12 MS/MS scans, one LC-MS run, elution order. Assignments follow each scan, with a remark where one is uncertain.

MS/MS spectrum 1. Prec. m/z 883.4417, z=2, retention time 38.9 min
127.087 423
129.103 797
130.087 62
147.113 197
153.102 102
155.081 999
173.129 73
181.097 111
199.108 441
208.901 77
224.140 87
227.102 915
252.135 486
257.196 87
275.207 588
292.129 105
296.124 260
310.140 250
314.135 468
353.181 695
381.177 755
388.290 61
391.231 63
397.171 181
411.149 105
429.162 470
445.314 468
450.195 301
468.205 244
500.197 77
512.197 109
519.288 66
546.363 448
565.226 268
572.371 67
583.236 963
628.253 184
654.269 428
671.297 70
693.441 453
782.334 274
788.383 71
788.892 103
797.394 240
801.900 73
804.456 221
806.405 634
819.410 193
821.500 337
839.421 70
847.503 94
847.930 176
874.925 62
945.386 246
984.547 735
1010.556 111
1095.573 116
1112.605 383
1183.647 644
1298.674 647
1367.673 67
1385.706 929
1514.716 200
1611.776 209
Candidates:
1) (+26)-AGPESDAQYQFTGIKK	probable
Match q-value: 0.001
Precursor neutral mass: 1764.869 Da
Residues whose order the peaks leave open: A1-G2
Fragment matches:
155.08  b2
583.24  b6
1385.71  y12
227.10  internal PE
129.10  y1-H2O
381.18  b4
984.55  y8
353.18  a4
1298.67  y11
1183.65  y10
806.41  y14++
275.21  y2
252.14  b3
429.16  internal PESD
314.14  internal PES
445.31  y4
693.44  y6
546.36  y5
199.11  internal PE-CO
654.27  b7
127.09  a2
1112.61  y9
821.50  y7
450.20  b5-H2O
782.33  b8
565.23  b6-H2O
296.12  internal PES-H2O
945.39  b9
468.21  b5
797.39  y14-H2O++
804.46  y7-NH3
1611.78  y14
147.11  y1
628.25  internal PESDAQ
1095.57  y9-NH3
292.13  internal QY
224.14  a3
257.20  y2-H2O
500.20  internal PESDA
1367.67  y12-H2O
130.09  y1-NH3
874.93  prec-NH3++
388.29  y3

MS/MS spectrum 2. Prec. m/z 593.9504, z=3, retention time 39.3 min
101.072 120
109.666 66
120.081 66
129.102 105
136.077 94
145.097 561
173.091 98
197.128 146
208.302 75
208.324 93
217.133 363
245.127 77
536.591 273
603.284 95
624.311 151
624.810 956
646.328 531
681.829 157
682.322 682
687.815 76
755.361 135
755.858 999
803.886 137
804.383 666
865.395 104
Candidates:
1) TAPFDSRFPN(deam)QNQTR	probable
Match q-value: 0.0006
Precursor neutral mass: 1778.829 Da
Residues whose order the peaks leave open: T1-A2, S6-N10, Q11-R15
Fragment matches:
755.86  y12++
624.81  y10++
682.32  y11++
804.38  y13++
145.10  a2
646.33  y5
217.13  internal PF-CO
536.59  y13+++
101.07  imm Q
173.09  b2
245.13  internal PF
120.08  imm F

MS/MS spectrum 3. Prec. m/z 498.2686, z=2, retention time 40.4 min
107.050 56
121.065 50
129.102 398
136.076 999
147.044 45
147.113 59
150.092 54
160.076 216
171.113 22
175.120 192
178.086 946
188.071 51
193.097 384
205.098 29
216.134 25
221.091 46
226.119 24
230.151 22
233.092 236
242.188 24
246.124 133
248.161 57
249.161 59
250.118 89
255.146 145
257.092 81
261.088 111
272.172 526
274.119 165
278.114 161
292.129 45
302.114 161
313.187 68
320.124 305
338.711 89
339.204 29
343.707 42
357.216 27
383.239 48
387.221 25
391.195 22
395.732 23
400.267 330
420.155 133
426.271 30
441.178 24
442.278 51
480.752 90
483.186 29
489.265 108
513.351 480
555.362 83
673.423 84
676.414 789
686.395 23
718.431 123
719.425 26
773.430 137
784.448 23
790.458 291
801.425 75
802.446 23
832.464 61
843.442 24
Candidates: unassigned
Precursor neutral mass: 994.523 Da

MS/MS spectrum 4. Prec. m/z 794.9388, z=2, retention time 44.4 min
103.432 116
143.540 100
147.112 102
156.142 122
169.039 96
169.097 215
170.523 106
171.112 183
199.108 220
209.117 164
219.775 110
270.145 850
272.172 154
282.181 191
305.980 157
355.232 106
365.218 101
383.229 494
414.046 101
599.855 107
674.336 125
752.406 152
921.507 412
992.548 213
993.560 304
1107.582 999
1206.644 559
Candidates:
1) TPALVN(deam)AAVTYSKPR	uncertain
Precursor neutral mass: 1587.863 Da
Fragment matches:
1107.58  y10
270.15  b3
1206.64  y11
383.23  b4
921.51  y8
199.11  b2
169.10  internal PA
992.55  y9
282.18  internal PAL
171.11  a2
272.17  y2
355.23  a4
365.22  b4-H2O

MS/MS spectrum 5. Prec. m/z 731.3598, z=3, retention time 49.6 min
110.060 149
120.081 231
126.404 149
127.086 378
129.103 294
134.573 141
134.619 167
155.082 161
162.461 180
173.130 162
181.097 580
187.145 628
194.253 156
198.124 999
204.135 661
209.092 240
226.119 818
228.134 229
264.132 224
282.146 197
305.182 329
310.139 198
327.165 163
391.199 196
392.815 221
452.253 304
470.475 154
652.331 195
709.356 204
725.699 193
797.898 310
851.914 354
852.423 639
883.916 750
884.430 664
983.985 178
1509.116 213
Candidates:
1) (+26)-QATVGDINTERPGM(ox)LDFTGK	outside chance
2) (+26)-QATVGDINTERP(ox)GMLDFTGK	outside chance
The site of the modification is ambiguous.
Precursor neutral mass: 2191.058 Da
Fragment matches (best match):
198.12  a2
226.12  b2
883.92  y16++
884.43  y8
204.14  y2
127.09  a1
305.18  y3
797.90  y14++
452.25  y4
129.10  y1-H2O
209.09  b2-NH3
120.08  imm F
228.13  internal IN
310.14  b3-NH3
725.70  prec-NH3+++
983.99  y18++
327.17  b3
155.08  b1

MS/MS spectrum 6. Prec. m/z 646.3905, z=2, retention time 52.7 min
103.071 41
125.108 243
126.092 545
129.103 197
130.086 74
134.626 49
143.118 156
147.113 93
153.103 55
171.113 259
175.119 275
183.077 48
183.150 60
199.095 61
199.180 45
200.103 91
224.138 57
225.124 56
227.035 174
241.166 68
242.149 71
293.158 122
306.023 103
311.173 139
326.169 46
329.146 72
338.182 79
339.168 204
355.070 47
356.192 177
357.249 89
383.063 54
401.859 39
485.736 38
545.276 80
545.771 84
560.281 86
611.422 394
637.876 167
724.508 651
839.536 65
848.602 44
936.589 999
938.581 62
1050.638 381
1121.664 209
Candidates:
1) (ac)-KANPDLPILIR	probable
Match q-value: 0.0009
Precursor neutral mass: 1290.766 Da
Residues whose order the peaks leave open: P7-I10
Fragment matches:
936.59  y8
724.51  y6
611.42  y5
1050.64  y9
175.12  y1
171.11  b1
1121.66  y10
339.17  b3-NH3
356.19  b3
637.88  prec-NH3++
143.12  a1
338.18  b3-H2O
242.15  b2
839.54  y7
224.14  b2-H2O
225.12  b2-NH3
326.17  internal PDL

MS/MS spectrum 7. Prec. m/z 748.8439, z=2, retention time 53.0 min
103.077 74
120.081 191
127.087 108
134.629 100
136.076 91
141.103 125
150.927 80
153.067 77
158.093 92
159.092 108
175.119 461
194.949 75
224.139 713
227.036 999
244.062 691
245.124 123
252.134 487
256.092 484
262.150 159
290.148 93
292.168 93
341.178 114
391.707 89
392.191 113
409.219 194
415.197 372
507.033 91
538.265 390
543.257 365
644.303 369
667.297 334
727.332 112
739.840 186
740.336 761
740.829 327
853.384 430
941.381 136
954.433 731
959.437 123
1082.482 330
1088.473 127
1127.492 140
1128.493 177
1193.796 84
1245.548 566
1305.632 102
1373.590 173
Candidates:
1) (+26)-PQYQTWEEFSR	probable
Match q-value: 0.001
Precursor neutral mass: 1495.673 Da
Residues whose order the peaks leave open: none
Fragment matches:
740.34  prec-NH3++
954.43  y7
224.14  a2
1245.55  y9
252.13  b2
175.12  y1
853.38  y6
538.27  y4
415.20  b3
644.30  b5
543.26  b4
667.30  y5
1082.48  y8
409.22  y3
120.08  imm F
739.84  prec-H2O++
1373.59  y10
262.15  y2
1088.47  b8
959.44  b7
245.12  y2-NH3
392.19  y3-NH3
159.09  imm W
158.09  y1-NH3
136.08  imm Y

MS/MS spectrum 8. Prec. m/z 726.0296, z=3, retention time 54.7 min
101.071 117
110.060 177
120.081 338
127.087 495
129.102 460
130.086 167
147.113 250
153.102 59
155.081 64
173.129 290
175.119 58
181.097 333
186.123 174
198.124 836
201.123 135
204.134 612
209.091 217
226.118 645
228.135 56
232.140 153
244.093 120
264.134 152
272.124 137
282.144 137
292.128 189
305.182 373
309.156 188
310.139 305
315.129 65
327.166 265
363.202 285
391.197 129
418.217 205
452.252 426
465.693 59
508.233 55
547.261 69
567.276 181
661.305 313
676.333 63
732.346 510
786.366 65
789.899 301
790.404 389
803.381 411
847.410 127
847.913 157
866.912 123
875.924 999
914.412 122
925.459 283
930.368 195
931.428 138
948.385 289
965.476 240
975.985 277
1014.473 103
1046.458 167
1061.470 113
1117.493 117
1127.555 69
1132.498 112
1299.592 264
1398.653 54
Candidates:
1) (+26)-QATVGDINTERPGMLDFTGK	probable
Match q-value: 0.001
Precursor neutral mass: 2175.067 Da
Residues whose order the peaks leave open: I7-N8, T9-R11, P12-L15
Fragment matches:
875.92  y16++
198.12  a2
226.12  b2
204.13  y2
127.09  a1
129.10  y1-H2O
452.25  y4
790.40  y14++ isotope
305.18  y3
120.08  imm F
661.31  internal PGMLDF
310.14  b3-NH3
789.90  y14++
173.13  internal TV-CO
925.46  y17++
975.99  y18++
327.17  b3
147.11  y1
965.48  y9
209.09  b2-NH3
309.16  b3-H2O
567.28  y5
186.12  y2-H2O
130.09  y1-NH3
847.91  y15++ isotope
272.12  internal VGD
201.12  internal TV
847.41  y15++
866.91  y16-H2O++
101.07  imm Q
155.08  b1
676.33  y12++
228.14  internal IN

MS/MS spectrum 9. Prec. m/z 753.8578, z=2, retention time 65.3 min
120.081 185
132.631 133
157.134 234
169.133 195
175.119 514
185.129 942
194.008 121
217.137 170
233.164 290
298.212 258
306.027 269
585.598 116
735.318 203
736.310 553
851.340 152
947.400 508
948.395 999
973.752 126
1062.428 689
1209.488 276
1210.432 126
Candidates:
1) LALFN(deam)PDVC(cam)WDR	probable
Precursor neutral mass: 1505.701 Da
Residues whose order the peaks leave open: L1-A2, P6-D7, V8-D11
Fragment matches:
185.13  b2
1062.43  y8
175.12  y1
947.40  y7
1209.49  y9
298.21  b3
157.13  a2
735.32  y5
120.08  imm F

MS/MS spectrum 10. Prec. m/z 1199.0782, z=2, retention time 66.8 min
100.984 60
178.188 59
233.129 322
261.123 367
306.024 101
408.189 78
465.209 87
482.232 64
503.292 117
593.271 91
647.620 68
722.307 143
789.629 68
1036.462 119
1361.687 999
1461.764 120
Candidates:
1) (+26)-YAFGQETNVPLNNFSADQVTR	uncertain
Precursor neutral mass: 2396.142 Da
Fragment matches:
1361.69  y12
261.12  b2
233.13  a2
722.31  b6
1036.46  b9
503.29  y4
593.27  b5
465.21  b4
408.19  b3

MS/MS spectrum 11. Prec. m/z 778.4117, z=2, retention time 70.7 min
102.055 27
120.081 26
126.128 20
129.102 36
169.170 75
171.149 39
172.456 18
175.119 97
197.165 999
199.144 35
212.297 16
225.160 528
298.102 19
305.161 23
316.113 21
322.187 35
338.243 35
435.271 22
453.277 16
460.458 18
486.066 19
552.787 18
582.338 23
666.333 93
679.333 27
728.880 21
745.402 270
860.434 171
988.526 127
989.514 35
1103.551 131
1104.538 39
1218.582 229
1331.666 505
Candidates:
1) (+26)-VVLDDKDYFLFR	uncertain
Precursor neutral mass: 1554.809 Da
Fragment matches:
197.17  a2
225.16  b2
1331.67  y10
745.40  y5
1218.58  y9
860.43  y6
1103.55  y8
988.53  y7
175.12  y1
666.33  y10++
1104.54  b9-NH3
322.19  y2
338.24  b3
120.08  imm F
305.16  y2-NH3
582.34  y4
435.27  y3
453.28  b4

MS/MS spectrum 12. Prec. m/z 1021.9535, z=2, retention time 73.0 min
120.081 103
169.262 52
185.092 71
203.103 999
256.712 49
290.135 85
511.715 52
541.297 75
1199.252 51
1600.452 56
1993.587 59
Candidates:
1) SPVSGILFNNEMDDFSSPS	uncertain
Precursor neutral mass: 2041.892 Da
Fragment matches:
203.10  y2
120.08  imm F
290.14  y3
541.30  b6
185.09  b2

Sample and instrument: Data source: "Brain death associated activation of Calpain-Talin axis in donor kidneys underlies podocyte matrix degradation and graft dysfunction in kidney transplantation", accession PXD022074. The sample was prepared from Homo sapiens. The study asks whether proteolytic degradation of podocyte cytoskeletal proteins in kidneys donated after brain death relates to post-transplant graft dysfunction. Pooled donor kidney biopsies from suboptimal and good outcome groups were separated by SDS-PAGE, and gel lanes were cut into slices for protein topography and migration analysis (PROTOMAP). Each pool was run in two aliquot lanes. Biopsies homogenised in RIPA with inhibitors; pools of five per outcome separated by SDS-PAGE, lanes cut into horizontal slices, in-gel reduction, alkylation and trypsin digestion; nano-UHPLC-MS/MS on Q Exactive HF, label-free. Cleaved with trypsin. Measured on Q Exactive HF.